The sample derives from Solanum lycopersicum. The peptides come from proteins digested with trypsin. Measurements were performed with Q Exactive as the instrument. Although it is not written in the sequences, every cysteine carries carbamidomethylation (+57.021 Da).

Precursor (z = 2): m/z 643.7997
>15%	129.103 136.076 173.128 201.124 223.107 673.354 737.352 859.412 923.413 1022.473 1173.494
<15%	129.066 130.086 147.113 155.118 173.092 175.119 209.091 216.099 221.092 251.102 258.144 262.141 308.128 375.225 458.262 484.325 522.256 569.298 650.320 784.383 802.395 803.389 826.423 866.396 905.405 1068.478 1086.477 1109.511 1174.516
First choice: LSYGESQM[+15.9949]LDK (very strong, 99%)
PTMs: oxidation on M8 | Molecular formula: C54H87N13O21S | Share of listed intensity explained: 85% | Backbone bonds with an ion: 9 of 10 | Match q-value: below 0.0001 | Species: Solanum lycopersicum | Residues whose order the peaks leave open: L1-S2
Matched peaks: Imm-Y at 136.076, y8 at 923.413, y8-64 at 859.412, y1-18 at 129.103, a2 at 173.128, int(SY-28) at 223.107, y6 at 737.352, y9-64 at 1022.473, b2 at 201.124, y6-64 at 673.354, y9 at 1086.477, y1 at 147.113, y10-64 at 1109.511, y7 at 866.396, y4-64 at 458.262, int(YG) at 221.092, y3 at 375.225, y4 at 522.256, y7-64 at 802.395, y1-17 at 130.086, y2 at 262.141, int(SY) at 251.102, y8-18 at 905.405, int(SQ) at 216.099, y5 at 650.320, y9-18 at 1068.478